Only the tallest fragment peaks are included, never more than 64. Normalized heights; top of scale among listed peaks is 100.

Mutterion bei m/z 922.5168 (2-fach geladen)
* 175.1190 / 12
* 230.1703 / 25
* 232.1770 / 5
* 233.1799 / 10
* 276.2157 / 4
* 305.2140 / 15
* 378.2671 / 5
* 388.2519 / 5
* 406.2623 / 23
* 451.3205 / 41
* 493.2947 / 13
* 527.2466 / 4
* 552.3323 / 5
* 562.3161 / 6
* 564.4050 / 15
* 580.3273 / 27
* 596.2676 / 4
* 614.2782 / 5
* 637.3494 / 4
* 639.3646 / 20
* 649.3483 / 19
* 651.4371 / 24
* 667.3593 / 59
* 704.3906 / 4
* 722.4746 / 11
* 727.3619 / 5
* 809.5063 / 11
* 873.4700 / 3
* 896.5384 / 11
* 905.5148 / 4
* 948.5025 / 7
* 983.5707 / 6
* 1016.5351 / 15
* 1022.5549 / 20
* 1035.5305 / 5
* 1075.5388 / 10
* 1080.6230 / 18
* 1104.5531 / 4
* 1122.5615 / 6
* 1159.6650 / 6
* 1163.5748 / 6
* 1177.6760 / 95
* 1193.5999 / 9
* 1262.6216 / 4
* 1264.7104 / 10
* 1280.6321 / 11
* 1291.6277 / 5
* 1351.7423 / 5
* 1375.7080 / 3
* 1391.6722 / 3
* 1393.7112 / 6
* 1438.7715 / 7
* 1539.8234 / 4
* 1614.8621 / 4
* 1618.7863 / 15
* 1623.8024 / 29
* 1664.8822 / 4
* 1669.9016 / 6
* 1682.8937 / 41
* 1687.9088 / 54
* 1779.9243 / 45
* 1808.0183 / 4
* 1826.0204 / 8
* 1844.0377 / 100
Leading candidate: [+304.2071]-TSSSPPSSSASLK[+304.2071] (confidence 99%)
Modified residues: a TMTpro tag on the N-terminus and a TMTpro tag on K13
Chemical formula: C66[13C]14H136N16[15N]4O28
Monoisotopic mass: 1843.0184 Da
Error: +0.3 ppm
Intensity explained: 63%
Observed mass: 1843.019 Da
Stretches of unproven order: none
Fragment ions: intact tag 305.2140, a1 378.2671, b1 406.2623, y1 451.3205, b2 493.2947, int. PPSSSA 527.2466, a3 552.3323, b3-H2O 562.3161, y2 564.4050, b3 580.3273, a4 639.3646, b4-H2O 649.3483, y3 651.4371, b4 667.3593, y4 722.4746, y5 809.5063, y6 896.5384, b7 948.5025, y7 983.5707, b8 1035.5305, y8 1080.6230, b9-H2O 1104.5531, b9 1122.5615, y9-H2O 1159.6650, y9 1177.6760, b10 1193.5999, b11-H2O 1262.6216, y10 1264.7104, b11 1280.6321, y11 1351.7423, b12-H2O 1375.7080, b12 1393.7112, y12 1438.7715, parent 1844.0377

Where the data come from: The sample is from Homo sapiens. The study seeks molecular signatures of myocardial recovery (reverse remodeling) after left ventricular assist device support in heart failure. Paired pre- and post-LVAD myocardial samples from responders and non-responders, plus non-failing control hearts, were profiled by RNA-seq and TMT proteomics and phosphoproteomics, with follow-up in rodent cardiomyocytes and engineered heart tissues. Digestion: trypsin. Data were collected on Q Exactive HF-X. Note that fragments of known charge are reported as if singly charged.